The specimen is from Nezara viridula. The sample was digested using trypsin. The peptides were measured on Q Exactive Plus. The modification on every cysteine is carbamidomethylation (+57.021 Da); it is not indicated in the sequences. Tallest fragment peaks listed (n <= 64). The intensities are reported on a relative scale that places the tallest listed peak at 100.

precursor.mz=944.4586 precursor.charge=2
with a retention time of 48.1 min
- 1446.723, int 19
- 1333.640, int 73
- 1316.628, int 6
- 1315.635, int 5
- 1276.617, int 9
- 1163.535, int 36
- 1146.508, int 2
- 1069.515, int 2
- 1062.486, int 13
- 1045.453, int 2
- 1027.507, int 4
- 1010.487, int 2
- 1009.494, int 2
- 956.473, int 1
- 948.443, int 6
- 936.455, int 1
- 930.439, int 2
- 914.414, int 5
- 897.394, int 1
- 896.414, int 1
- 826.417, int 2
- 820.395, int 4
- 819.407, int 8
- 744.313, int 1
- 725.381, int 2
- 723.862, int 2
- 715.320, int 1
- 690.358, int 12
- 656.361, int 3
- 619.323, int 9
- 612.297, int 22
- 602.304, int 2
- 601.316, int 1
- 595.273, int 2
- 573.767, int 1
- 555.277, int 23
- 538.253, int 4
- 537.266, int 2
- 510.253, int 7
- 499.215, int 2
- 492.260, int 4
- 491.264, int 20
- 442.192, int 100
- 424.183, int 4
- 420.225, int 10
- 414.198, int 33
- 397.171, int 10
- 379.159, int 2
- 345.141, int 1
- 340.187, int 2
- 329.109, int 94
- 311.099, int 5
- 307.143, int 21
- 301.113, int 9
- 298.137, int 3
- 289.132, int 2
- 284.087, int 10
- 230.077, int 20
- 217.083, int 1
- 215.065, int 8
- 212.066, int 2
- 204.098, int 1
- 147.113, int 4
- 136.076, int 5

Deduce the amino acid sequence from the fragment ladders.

From precursor m/z 944.4586 and charge 2+, the neutral mass comes to 1886.903 Da.

Here is the y series, read from the C-terminus and starting from water plus a proton (19.018):
y1 147.113: +128.095 = K
y2 307.143: +160.030 = C(+57.02)
y3 420.225: +113.082 = L/I
y4 491.264: +71.039 = A
y5 619.323: +128.059 = Q
y6 690.358: +71.035 = A
y7 819.407: +129.049 = E
y8 948.443: +129.036 = E
y9 1062.486: +114.043 = N
y10 1163.535: +101.049 = T
y11 1276.617: +113.082 = L/I
y12 1333.640: +57.023 = G
y13 1446.723: +113.083 = L/I
Interval from the last y ion to the full peptide (MH+): 441.19 = an unresolved gap

b ladder (N-terminus first), start = proton (1.007):
b ion 215.065: +214.058 = an unresolved gap
b ion 329.109: +114.044 = N
b ion 442.192: +113.083 = L/I
b ion 555.277: +113.085 = L/I
b ion 612.297: +57.020 = G
b ion 725.381: +113.084 = L/I
b ion 1069.515: +344.134 = an unresolved gap

Result: [214.058 Da]NLLGLTNEEAQALCK, incomplete where a mass is shown. Leu and Ile weigh the same, so both are written L.

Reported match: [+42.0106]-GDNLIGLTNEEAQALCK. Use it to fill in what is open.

The gap of 214.058 is [+42.0106]-GD, calculated 214.059.
Whole peptide: calculated 1886.904 Da, measured 1886.903.

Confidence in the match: confident
Marked peaks: 147.113 y(1); 215.065 b(2); 230.077 internal DN; 289.132 y(2)-H2O; 301.113 a(3); 307.143 y(2); 311.099 b(3)-H2O; 329.109 b(3); 345.141 internal TNE; 414.198 a(4); 420.225 y(3); 424.183 b(4)-H2O; 442.192 b(4); 491.264 y(4); 537.266 b(5)-H2O; 538.253 b(5)-NH3; 555.277 b(5); 595.273 b(6)-NH3; 612.297 b(6); 619.323 y(5); 690.358 y(6); 723.862 y(13)^2; 725.381 b(7); 819.407 y(7); 930.439 y(8)-H2O; 948.443 y(8); 1045.453 y(9)-NH3; 1062.486 y(9); 1069.515 b(10); 1146.508 y(10)-NH3; 1163.535 y(10); 1276.617 y(11); 1315.635 y(12)-H2O; 1316.628 y(12)-H2O iso1; 1333.640 y(12); 1446.723 y(13)